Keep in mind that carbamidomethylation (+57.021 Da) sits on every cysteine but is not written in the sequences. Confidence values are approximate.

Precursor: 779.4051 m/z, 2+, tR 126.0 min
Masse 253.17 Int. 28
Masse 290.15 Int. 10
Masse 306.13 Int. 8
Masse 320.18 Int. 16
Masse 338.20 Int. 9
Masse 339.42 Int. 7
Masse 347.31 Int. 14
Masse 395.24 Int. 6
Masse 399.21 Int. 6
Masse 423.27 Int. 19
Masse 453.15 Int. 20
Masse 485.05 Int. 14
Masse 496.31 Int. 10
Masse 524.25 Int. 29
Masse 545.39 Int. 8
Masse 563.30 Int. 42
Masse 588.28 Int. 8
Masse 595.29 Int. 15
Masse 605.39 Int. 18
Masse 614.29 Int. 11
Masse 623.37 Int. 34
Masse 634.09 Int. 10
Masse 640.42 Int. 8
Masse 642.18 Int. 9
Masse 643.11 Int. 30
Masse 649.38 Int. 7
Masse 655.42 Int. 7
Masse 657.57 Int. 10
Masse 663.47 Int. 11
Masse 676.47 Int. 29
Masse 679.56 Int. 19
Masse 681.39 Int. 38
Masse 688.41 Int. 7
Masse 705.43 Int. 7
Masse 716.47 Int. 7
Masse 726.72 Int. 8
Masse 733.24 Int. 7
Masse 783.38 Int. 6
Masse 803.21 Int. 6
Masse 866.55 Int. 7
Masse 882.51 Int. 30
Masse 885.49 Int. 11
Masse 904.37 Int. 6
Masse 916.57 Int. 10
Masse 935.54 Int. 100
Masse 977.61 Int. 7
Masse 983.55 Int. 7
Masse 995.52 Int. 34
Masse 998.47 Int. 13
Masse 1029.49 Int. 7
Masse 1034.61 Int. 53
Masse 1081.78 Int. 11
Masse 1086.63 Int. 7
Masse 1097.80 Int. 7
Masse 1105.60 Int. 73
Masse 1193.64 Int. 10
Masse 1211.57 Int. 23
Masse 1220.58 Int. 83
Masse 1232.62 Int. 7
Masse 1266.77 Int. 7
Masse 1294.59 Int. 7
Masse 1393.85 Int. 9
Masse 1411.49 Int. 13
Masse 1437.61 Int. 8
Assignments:
| m/z | ion |
|---|---|
| 347.31 | y3 |
| 563.30 | y5 |
| 676.47 | y6 |
| 935.54 | y8 |
| 1034.61 | y9 |
| 1105.60 | y10 |
| 1220.58 | y11 |
| 679.56 | y12++ |
| 338.20 | b3 |
| 453.15 | b4 |
| 524.25 | b5 |
| 623.37 | b6 |
| 783.38 | b7 |
| 882.51 | b8 |
| 995.52 | b9 |
| 1211.57 | b11 |
| 545.39 | y5-H2O |
| 320.18 | b3-H2O |
| 605.39 | b6-H2O |
| 977.61 | b9-H2O |
| 1193.64 | b11-H2O |
| 1294.59 | b12-H2O |
| 496.31 | a5 |
| 595.29 | a6 |
Best candidate: SIHDAVCVISETVK (99%)
Elemental formula: C66H112N18O23S
Calculated monoisotopic mass: 1556.7868 Da
Matched intensity: 62%
Bonds covered: 9 of 13
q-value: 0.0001
Protein match: CCT-beta (CGC20_32745, A0A3S7X0N9)
Location: 388-401
Species: Leishmania donovani
Measured neutral mass: 1556.796 Da

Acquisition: Material from Leishmania donovani was analysed. The sample: strain: HU3; material: promastigote cells; time: mid-logarithmic growth phase; medium: RPMI with 10% fetal bovine serum and hemin. Peptides were produced with trypsin as the protease. For these measurements the instrument was LTQ Orbitrap Velos. Fragments were measured at unit resolution, so match them within 0.5 m/z.